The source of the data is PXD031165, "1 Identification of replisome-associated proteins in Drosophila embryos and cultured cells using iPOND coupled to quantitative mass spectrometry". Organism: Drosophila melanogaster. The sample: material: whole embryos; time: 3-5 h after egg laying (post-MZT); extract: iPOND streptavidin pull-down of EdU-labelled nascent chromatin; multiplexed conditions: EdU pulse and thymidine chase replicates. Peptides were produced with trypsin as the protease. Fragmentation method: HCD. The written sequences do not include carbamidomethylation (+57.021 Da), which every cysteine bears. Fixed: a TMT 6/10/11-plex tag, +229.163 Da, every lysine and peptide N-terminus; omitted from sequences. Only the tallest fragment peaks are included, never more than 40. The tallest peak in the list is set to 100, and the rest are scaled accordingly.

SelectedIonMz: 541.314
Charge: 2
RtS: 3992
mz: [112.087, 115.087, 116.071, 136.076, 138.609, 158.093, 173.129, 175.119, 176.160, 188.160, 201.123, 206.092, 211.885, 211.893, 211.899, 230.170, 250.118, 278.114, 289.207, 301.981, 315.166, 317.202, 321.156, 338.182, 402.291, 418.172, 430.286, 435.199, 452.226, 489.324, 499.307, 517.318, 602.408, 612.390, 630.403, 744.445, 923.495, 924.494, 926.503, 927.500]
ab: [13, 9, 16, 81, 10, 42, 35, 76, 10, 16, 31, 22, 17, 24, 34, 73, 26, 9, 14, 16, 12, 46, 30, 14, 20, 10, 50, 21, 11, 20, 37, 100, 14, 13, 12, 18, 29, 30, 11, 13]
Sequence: SISGGLYR, probability 0.95
Modifications: only the fixed ones | Explained intensity: 66% | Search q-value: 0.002 | Source protein: Ammonium transporter (Amt, Q9VFA9) | Protein positions: 528-535 | Taxon: Drosophila melanogaster
Fragment assignments: {"imm R-NH3": 112.09, "imm Y": 136.08, "y1-NH3": 158.09, "internal IS-CO": 173.13, "y1": 175.12, "internal IS": 201.12, "tag ion": 230.17, "a1": 289.21, "internal ISGG": 315.17, "b1": 317.20, "y2-NH3": 321.16, "y2": 338.18, "a2": 402.29, "b2": 430.29, "a3": 489.32, "b3-H2O": 499.31, "b3": 517.32, "b6": 744.45}